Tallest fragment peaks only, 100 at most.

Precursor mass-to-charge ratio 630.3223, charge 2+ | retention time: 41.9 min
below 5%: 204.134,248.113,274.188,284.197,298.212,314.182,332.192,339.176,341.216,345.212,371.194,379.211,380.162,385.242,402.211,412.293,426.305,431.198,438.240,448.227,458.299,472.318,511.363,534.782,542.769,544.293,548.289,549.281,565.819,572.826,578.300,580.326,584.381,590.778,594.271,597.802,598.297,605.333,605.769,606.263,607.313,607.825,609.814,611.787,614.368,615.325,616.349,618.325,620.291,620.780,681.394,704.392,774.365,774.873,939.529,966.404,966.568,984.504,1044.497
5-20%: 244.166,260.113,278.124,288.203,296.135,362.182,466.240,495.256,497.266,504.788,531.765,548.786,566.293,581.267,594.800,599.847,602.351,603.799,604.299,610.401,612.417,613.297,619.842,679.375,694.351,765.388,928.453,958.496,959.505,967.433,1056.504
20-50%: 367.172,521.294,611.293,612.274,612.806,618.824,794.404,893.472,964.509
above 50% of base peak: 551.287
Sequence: ASHAVDLAYQGK [0.99]
Modifications: none; Elemental formula: C55H86N16O18; Theoretical neutral mass: 1258.6306 Da; Precursor error: -0.4 ppm; Matched intensity: 47%; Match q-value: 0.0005; Observed mass: 1258.630 Da
Marked peaks: {"y2": 204.134, "b3-H2O": 278.124, "b3": 296.135, "y3-H2O": 314.182, "y3": 332.192, "a4": 339.176, "b4": 367.172, "b5-H2O": 448.227, "b5": 466.240, "y4": 495.256, "y10-NH3^2": 542.769, "y10^2": 551.287, "y5": 566.293, "b6": 581.267, "y11^2": 594.800, "y6": 679.375, "b7": 694.351, "b8": 765.388, "y7": 794.404, "y8": 893.472, "b9": 928.453, "y9": 964.509, "b10": 1056.504}

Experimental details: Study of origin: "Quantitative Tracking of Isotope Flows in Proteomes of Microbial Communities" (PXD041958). The study develops a proteomic stable isotope probing method that identifies and quantifies 15N incorporation into thousands of proteins from microbial community samples. It was validated with acid mine drainage biofilm standards of known 15N enrichment and then used to follow 15N flow from established into regrowing biofilms over time. These runs are repeat injections of one dynamic SIP sample at the first time point. The sample: organism: acid mine drainage microbial community; material: biofilm; time: time point 0; setting: laboratory bioreactor, 40 °C, aerobic. Proteins were subjected to digestion with trypsin. Fragment spectra were generated by CID and measured on LTQ Orbitrap Velos.